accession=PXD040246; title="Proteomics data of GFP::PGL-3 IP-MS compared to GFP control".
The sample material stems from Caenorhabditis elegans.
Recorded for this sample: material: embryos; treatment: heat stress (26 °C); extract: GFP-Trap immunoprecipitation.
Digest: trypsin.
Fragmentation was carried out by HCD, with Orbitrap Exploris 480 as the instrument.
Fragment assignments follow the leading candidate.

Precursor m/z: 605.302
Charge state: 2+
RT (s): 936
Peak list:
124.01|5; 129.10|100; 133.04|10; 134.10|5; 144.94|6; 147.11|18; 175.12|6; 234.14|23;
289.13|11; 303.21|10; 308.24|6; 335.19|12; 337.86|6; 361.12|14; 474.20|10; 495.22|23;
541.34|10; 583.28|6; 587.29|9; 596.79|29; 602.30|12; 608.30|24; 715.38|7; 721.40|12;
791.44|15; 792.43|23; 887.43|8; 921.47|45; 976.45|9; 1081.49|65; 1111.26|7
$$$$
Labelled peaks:
y1: 147.11
y2: 234.14
y3: 335.19
y4: 495.22
y5: 608.30
y6: 721.40
y7: 792.43
y8: 921.47
y9: 1081.49
b2: 289.13
b5: 602.30
b6: 715.38
b8: 976.45
y1-H2O: 129.10
prec-NH3++: 596.79
int(C(+57.02)EA): 361.12
int(C(+57.02)EAI): 474.20
C(cam) immonium: 133.04
Sequence: KC(+57.02)EAILC(+57.02)TSK - 99%
Mods: carbamidomethylation on C2 and carbamidomethylation on C7
Chemical formula: C49H88N14O17S2
Calculated monoisotopic mass: 1208.5893 Da
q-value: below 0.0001
Protein match: Dicer-related helicase (drh-1, G5EDI8)
Residues: 893-902
Observed mass: 1208.589 Da
Order not fixed by the main ion series: none